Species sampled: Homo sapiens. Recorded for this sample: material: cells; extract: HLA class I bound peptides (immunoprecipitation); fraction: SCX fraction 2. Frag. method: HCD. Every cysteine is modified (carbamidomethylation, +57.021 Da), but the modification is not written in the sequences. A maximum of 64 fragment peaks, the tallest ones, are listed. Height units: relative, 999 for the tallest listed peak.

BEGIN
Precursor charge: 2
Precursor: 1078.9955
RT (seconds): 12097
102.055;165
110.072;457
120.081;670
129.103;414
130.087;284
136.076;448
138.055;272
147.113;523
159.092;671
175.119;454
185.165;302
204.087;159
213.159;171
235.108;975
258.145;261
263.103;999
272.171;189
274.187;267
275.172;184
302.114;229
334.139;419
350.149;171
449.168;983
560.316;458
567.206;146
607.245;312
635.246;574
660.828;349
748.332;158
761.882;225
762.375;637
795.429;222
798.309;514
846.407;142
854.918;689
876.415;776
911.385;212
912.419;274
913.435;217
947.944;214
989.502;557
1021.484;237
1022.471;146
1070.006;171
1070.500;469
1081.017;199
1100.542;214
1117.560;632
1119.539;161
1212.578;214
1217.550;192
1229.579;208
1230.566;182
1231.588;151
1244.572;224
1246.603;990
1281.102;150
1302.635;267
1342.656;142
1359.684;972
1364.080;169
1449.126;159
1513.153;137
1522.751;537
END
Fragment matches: 263.10 is b2, 1246.60 is y10, 449.17 is b4, 235.11 is a2, 1359.68 is y11, 876.42 is y7, 854.92 is y13++, 159.09 is Imm-W, 120.08 is Imm-F, 762.38 is y6, 1117.56 is y9, 635.25 is b5, 989.50 is y8, 1522.75 is y12, 147.11 is y1, 798.31 is b6, 560.32 is y4, 136.08 is Imm-Y, 334.14 is b3, 129.10 is y1-H2O, 130.09 is y1-NH3, 258.15 is y2-NH3, 1021.48 is y16++, 302.11 is int(DW), 761.88 is y12++, 947.94 is y15++, 1100.54 is y9-NH3, 1229.58 is y10-NH3, 275.17 is y2, 350.15 is int(WY), 102.06 is Imm-E, 846.41 is y13-NH3++, 1342.66 is y11-NH3
Best candidate: DFADWYLEQLNSDREQK
Confidence in the match: firm
Close rivals: none
Modifications: none | Chemical formula: C95H137N25O33 | Precursor error: -2.1 ppm | Share of listed intensity explained: 69% | Protein: Ras GTPase-activating-like protein IQGAP3 (IQGAP3, Q86VI3) | Precursor neutral mass: 2155.976 Da